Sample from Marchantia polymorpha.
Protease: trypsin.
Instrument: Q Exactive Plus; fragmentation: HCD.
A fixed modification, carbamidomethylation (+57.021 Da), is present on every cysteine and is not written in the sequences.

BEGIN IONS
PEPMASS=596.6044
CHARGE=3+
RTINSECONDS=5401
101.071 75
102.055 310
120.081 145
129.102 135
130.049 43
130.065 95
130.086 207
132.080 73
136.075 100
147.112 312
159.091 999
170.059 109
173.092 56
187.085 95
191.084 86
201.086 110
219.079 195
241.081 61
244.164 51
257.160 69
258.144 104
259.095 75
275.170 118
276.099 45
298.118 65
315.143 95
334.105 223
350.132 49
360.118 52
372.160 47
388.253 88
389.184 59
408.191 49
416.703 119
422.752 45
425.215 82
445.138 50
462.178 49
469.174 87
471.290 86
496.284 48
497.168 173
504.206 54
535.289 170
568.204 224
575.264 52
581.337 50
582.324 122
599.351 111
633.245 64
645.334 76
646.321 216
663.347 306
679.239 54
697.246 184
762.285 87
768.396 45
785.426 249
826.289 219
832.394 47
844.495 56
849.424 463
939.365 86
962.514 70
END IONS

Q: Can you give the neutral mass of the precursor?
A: 1786.791 Da [(m/z − 1.00728) × 3].

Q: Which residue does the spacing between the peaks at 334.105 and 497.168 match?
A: Taking the difference yields 163.063, in agreement with tyrosine (Y), residue mass 163.063.

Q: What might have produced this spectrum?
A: M(ox)ADYAEELWQM(ox)LQK (prob. 0.99)

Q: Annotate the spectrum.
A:
- 101.071: imm Q
- 102.055: imm E
- 129.102: y1-18
- 130.086: y1-17
- 136.075: imm Y
- 147.112: y1
- 159.091: imm W
- 173.092: int AE-28
- 191.084: a2
- 201.086: int AE
- 219.079: b2
- 257.160: y2-18
- 258.144: y2-17
- 275.170: y2
- 276.099: int QM(ox)
- 315.143: int WQ
- 334.105: b3
- 350.132: int ADY
- 388.253: y3
- 389.184: int QM(ox)L
- 416.703: y6-17(2+)
- 425.215: y6(2+)
- 462.178: int WQM(ox)
- 469.174: a4
- 471.290: y4-64
- 497.168: b4
- 504.206: b5-64
- 535.289: y4
- 568.204: b5
- 575.264: int LWQM(ox)
- 599.351: y5-64
- 633.245: b6-64
- 646.321: y10(2+)
- 663.347: y5
- 679.239: b6-18
- 697.246: b6
- 785.426: y6-64
- 826.289: b7
- 832.394: y6-17
- 849.424: y6
- 939.365: b8
- 962.514: y7

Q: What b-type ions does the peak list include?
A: b2, b3, b4, b5, b6, b7 and b8.

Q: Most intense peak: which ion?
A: Peak at m/z 159.091, assigned imm W: the immonium ion of tryptophan.